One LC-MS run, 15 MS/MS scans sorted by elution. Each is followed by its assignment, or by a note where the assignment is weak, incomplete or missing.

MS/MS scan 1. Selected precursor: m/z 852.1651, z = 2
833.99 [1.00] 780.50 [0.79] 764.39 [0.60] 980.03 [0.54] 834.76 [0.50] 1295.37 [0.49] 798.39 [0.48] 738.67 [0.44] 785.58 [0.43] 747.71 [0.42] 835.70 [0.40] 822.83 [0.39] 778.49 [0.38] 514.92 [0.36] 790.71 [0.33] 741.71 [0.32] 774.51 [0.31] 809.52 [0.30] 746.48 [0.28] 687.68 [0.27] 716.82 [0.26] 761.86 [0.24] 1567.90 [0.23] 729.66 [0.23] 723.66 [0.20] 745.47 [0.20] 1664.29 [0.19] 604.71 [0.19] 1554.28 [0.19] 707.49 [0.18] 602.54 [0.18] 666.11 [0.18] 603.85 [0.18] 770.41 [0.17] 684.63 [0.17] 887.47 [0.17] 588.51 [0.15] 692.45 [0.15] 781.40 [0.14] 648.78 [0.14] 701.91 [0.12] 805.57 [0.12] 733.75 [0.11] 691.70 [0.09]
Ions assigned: -
Top candidate: unknown

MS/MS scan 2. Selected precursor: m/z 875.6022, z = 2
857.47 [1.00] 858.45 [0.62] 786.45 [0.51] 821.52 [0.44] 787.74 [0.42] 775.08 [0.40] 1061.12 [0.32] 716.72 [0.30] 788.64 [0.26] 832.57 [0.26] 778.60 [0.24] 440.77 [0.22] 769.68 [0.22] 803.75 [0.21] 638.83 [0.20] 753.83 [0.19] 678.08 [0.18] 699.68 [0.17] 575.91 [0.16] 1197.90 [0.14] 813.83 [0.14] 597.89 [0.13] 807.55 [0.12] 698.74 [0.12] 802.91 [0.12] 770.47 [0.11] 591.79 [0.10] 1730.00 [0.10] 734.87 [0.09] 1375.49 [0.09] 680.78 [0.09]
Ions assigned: -
Top candidate: no peptide assigned

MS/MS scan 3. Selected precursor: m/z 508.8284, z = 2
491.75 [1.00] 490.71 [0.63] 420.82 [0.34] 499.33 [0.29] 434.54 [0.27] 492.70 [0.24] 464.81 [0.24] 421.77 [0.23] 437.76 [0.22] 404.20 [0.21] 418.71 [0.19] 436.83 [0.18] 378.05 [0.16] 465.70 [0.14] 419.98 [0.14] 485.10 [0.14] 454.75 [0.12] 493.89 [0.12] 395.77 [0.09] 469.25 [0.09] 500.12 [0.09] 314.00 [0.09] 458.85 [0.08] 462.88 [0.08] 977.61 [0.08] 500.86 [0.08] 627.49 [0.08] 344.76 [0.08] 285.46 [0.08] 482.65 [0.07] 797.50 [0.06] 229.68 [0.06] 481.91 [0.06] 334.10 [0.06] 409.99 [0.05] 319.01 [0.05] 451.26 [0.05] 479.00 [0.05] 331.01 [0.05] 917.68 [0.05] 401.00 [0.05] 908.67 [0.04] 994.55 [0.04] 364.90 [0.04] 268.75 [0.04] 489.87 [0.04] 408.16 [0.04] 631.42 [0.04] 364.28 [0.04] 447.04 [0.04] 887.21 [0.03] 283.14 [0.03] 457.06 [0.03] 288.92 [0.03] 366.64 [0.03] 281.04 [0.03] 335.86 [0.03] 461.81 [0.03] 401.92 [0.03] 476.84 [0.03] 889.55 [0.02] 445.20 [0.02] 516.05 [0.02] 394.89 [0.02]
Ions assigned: -
Top candidate: unknown

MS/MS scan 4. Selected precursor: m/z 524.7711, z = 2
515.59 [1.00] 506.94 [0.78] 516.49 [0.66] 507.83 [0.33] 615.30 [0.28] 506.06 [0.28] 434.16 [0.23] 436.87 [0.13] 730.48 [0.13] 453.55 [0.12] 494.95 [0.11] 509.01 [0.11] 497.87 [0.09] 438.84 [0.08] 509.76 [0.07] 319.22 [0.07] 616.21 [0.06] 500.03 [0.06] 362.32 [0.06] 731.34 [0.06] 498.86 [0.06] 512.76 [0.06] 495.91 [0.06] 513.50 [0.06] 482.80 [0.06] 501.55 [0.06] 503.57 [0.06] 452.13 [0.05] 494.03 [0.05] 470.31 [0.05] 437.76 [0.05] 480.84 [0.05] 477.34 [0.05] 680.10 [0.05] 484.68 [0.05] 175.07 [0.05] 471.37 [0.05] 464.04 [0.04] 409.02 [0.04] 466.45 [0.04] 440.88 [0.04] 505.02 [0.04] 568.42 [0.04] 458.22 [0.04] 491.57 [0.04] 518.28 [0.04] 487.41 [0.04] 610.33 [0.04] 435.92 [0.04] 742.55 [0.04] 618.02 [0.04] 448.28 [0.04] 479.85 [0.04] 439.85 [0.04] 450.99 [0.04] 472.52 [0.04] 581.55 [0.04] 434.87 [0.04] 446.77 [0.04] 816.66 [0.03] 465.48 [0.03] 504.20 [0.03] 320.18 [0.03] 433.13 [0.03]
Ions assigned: -
Top candidate: no reliable match

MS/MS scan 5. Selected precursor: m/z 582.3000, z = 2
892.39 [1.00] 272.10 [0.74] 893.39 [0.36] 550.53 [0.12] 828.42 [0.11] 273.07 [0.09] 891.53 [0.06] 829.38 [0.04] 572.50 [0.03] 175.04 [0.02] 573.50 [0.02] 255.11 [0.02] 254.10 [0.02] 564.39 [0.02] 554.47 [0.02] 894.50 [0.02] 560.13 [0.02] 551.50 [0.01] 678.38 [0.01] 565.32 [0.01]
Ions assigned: 175.04 [y1], 272.10 [y2], 678.38 [b4], 892.39 [b6], 893.39 [b6 isotope]
Top candidate: (+229.16)-M(+15.99)ATEVDPR - highly likely

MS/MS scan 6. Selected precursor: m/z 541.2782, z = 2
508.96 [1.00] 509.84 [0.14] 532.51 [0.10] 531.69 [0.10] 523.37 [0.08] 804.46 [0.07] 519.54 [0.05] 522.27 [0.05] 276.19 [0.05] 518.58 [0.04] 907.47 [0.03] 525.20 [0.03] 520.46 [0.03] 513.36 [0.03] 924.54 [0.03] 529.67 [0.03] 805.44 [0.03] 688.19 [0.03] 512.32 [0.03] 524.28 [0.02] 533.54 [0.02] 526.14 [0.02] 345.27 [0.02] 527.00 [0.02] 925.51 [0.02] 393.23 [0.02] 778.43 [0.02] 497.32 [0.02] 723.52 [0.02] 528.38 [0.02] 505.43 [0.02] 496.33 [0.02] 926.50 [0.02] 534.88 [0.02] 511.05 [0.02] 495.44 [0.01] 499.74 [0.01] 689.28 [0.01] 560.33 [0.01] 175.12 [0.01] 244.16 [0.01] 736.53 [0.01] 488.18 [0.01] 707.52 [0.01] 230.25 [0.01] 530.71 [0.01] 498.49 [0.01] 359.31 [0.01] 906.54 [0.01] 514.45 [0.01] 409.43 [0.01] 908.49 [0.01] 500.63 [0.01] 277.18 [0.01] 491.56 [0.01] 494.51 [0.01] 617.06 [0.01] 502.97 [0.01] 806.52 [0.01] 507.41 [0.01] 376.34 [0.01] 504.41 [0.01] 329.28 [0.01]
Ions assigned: 522.27 [y4], 532.51 [precursor-18^2], 907.47 [b6], 908.49 [b6 isotope]
Top candidate: (+229.16)-ESNFAER - about even

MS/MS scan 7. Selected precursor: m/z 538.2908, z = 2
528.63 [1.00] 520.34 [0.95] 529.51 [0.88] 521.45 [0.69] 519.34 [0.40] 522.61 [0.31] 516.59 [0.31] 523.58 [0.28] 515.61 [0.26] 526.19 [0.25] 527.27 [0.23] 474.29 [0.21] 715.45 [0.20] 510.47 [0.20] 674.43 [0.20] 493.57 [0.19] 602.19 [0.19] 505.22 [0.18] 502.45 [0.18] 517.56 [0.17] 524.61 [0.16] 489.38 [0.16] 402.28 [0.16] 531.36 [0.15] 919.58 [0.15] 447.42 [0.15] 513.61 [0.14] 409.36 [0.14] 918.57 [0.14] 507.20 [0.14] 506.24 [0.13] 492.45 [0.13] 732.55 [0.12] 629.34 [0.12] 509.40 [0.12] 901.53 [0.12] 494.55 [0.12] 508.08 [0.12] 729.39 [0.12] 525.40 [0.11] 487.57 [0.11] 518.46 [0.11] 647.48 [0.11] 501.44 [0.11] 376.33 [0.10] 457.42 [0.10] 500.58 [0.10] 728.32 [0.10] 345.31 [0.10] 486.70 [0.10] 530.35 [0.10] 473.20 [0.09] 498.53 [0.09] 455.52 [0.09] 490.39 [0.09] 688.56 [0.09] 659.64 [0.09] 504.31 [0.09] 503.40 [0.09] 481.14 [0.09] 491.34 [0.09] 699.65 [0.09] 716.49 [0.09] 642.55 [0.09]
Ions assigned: 402.28 [b2], 474.29 [y3], 674.43 [y5], 715.45 [b5], 716.49 [b5 isotope], 901.53 [b6]
Top candidate: (+229.16)-GDAELWR - about even

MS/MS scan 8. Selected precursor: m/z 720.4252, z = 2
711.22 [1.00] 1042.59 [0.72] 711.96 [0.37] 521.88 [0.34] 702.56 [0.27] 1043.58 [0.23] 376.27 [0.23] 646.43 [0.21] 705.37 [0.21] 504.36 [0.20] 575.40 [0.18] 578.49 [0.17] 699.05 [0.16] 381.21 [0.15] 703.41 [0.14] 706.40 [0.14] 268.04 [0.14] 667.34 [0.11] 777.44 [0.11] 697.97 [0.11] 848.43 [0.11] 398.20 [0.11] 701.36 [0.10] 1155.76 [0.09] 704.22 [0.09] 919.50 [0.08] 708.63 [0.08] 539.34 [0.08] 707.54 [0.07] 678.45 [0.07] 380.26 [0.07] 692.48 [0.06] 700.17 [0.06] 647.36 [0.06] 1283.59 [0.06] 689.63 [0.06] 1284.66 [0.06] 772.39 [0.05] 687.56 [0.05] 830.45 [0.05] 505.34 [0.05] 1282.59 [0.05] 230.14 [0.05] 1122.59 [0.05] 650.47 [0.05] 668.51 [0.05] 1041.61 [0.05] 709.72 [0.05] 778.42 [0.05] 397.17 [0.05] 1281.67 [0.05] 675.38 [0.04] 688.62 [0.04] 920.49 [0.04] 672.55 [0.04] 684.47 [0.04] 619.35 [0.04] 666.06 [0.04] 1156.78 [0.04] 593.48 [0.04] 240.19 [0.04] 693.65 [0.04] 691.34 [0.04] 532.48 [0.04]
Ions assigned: -
Top candidate: no reliable match

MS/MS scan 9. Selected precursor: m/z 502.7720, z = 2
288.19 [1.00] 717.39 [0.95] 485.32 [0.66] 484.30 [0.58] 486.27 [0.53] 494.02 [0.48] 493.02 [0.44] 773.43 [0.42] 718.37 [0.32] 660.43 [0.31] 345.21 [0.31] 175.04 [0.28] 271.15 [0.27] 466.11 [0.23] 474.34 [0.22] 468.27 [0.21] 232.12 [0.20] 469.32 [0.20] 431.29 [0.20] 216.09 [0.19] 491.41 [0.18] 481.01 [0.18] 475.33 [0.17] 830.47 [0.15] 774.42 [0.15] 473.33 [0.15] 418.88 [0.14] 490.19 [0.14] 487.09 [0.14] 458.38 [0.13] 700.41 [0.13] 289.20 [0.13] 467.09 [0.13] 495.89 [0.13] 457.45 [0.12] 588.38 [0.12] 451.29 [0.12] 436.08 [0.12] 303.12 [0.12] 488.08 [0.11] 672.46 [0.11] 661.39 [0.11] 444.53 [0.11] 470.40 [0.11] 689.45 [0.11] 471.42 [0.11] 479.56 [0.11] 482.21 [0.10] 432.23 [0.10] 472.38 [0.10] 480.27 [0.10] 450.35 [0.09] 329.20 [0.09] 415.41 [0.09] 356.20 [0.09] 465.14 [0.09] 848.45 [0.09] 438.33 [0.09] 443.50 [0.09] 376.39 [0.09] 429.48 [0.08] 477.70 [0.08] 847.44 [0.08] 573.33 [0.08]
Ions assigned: -
Top candidate: no peptide assigned

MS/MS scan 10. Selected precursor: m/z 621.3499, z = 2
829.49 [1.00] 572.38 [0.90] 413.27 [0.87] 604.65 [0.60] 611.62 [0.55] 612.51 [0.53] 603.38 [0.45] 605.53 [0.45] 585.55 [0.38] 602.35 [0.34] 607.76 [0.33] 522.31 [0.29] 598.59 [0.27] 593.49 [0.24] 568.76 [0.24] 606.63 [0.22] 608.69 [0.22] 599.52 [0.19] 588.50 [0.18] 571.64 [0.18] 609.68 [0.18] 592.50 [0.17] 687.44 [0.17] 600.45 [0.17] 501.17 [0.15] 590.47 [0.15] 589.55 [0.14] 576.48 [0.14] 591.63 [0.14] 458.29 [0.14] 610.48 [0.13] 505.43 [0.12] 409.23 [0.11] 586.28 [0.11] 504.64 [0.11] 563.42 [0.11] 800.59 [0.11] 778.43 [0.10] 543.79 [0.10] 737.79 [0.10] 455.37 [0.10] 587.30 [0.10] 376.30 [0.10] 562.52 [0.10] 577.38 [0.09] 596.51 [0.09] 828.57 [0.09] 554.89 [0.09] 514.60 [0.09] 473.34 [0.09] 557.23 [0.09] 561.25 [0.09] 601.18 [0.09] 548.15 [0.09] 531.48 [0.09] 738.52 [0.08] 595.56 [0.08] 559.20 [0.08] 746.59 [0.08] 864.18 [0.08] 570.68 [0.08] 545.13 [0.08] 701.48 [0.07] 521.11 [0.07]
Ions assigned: -
Top candidate: none found

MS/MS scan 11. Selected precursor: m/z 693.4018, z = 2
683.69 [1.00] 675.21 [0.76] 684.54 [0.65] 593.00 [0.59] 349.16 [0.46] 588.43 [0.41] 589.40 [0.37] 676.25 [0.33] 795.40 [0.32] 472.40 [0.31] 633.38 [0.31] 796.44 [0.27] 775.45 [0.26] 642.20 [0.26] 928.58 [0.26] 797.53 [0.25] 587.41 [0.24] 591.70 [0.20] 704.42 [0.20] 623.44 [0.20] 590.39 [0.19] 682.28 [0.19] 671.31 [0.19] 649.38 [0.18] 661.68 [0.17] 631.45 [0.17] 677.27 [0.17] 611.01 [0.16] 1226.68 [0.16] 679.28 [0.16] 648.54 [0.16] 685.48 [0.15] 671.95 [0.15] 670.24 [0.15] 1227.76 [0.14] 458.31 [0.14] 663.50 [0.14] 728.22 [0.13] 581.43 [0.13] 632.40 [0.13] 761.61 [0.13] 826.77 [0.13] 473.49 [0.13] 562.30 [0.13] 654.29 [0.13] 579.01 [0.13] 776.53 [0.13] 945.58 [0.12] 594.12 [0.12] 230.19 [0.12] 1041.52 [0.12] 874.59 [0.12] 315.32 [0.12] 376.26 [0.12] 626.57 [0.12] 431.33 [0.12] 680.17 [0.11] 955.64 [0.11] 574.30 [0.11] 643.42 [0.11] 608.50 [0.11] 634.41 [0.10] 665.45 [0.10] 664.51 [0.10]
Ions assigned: 315.32 [a1], 431.33 [y3], 458.31 [b2], 631.45 [y5], 928.58 [y8], 955.64 [b7]
Top candidate: (+229.16)-IDALIAEQQR - about even

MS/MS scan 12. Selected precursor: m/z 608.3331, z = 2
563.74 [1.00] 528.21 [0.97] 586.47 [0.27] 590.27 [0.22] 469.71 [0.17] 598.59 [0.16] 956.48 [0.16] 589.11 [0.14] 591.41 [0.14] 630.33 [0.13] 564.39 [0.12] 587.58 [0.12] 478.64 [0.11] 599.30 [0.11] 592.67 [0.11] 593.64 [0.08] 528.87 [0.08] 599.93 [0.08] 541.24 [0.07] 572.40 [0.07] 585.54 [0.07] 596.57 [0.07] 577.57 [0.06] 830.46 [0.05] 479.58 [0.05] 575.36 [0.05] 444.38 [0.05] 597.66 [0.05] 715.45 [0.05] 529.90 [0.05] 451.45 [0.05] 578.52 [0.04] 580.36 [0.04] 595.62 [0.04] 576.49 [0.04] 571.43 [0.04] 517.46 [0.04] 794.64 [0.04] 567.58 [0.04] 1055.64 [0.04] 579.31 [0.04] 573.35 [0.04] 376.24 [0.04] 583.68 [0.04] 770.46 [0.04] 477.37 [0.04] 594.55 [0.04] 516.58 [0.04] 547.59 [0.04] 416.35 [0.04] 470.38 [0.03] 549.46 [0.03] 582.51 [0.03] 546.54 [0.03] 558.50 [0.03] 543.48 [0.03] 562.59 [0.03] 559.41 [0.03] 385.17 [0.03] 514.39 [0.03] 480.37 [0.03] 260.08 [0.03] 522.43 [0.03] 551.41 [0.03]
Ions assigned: -
Top candidate: no confident match

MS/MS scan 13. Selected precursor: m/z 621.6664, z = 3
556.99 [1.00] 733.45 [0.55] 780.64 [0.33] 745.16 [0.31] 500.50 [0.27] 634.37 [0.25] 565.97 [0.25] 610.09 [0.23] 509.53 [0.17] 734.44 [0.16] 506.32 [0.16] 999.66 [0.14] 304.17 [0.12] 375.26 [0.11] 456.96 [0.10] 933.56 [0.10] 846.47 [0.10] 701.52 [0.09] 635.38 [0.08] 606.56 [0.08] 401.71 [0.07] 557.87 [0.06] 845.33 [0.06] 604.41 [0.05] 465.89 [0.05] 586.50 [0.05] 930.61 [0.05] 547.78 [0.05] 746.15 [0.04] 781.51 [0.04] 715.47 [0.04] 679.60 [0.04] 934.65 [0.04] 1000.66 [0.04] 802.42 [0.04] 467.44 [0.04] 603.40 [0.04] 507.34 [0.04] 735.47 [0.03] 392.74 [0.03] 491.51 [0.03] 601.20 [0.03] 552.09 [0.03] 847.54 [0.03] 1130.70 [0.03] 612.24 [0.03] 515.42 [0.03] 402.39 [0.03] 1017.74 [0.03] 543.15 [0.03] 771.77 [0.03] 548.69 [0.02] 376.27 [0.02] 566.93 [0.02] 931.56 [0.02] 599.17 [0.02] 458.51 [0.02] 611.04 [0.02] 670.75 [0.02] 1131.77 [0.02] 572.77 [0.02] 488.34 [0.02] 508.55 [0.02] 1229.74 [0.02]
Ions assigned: 304.17 [y2], 375.26 [y3], 376.27 [y3 isotope], 456.96 [b7-18^2], 465.89 [b7^2], 467.44 [y8^2], 500.50 [b8-18^2], 506.32 [y4], 507.34 [y4 isotope], 509.53 [b8^2], 515.42 [b3], 556.99 [b9-18^2], 565.97 [b9^2], 586.50 [b4], 606.56 [b10-18^2], 634.37 [y5], 635.38 [y5 isotope], 679.60 [b11^2], 701.52 [b5], 715.47 [y6-18], 733.45 [y6], 734.44 [y6 isotope], 745.16 [b12^2], 780.64 [b13^2], 802.42 [b6], 846.47 [y7], 847.54 [y7 isotope], 930.61 [b7], 931.56 [b7 isotope], 933.56 [y8], 934.65 [y8 isotope], 999.66 [b8-18], 1000.66 [b8-18 isotope], 1017.74 [b8], 1130.70 [b9], 1131.77 [b9 isotope], 1229.74 [b10]
Top candidate: (+229.16)-ALTADTQSIVQMAER - almost certain

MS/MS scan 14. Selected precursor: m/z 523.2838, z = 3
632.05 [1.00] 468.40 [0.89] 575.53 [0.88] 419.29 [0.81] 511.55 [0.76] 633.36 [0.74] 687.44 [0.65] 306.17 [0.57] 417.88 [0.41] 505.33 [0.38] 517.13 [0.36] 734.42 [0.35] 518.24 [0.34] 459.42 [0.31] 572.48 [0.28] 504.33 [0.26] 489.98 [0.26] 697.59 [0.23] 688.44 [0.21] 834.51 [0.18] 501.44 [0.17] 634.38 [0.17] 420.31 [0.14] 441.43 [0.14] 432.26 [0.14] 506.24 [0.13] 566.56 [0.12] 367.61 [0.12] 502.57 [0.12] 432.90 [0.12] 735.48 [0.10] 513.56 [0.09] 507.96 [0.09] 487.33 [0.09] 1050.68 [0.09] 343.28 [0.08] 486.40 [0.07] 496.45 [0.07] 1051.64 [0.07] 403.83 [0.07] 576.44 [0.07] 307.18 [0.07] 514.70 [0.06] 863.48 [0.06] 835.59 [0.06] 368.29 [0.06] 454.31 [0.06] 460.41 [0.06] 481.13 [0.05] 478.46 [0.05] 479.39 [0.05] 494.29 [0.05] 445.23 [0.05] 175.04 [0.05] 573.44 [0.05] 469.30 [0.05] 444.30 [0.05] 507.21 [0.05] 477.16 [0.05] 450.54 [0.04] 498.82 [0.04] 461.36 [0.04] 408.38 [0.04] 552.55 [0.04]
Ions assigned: 175.04 [y1], 306.17 [y2], 343.28 [b1], 367.61 [y6^2], 417.88 [b6^2], 419.29 [y3], 420.31 [y3 isotope], 432.26 [y7-18^2], 441.43 [y7^2], 444.30 [b2], 459.42 [b7-18^2], 468.40 [b7^2], 489.98 [y8-18^2], 498.82 [y8^2], 501.44 [b3], 566.56 [b9-18^2], 572.48 [b4], 573.44 [b4 isotope], 575.53 [b9^2], 632.05 [b10^2], 633.36 [y5], 634.38 [y5 isotope], 687.44 [b5], 688.44 [b5 isotope], 697.59 [b11^2], 734.42 [y6], 735.48 [y6 isotope], 834.51 [b6], 835.59 [b6 isotope], 863.48 [y7-18], 1050.68 [b8], 1051.64 [b8 isotope]
Top candidate: (+229.16)-ITGADFTDVLMR - almost certain

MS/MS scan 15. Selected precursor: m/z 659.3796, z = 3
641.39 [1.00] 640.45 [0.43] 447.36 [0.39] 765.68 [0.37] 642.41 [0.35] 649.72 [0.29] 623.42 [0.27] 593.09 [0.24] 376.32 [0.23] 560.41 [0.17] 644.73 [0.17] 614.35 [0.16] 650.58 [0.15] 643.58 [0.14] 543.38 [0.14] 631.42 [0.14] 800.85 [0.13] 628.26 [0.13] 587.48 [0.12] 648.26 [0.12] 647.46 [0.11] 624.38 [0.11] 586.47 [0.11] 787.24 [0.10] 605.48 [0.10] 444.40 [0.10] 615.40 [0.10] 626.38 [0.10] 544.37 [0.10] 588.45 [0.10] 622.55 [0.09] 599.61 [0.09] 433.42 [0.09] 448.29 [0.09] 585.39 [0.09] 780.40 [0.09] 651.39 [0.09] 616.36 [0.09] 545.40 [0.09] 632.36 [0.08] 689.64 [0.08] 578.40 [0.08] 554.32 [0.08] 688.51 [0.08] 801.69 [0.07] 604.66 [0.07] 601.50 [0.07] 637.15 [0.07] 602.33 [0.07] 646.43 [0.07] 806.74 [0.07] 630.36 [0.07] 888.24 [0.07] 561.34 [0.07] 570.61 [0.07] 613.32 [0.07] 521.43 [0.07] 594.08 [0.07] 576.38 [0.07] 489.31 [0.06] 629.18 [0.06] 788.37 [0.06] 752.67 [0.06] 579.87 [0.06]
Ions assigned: -
Top candidate: no reliable match

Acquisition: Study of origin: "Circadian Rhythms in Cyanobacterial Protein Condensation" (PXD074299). The sample under study is from Synechococcus elongatus PCC 7942 = FACHB-805. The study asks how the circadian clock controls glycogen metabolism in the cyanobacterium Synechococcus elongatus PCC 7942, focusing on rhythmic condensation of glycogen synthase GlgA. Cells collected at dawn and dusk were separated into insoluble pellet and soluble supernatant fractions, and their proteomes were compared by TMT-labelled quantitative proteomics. Sample details: strain: PCC 7942; time: dawn; extract: insoluble pellet fraction. Digestion protease: trypsin. The instrument was Orbitrap Fusion Lumos, and the fragmentation method was CID. Low-resolution MS/MS; allow 0.5 m/z on fragment masses.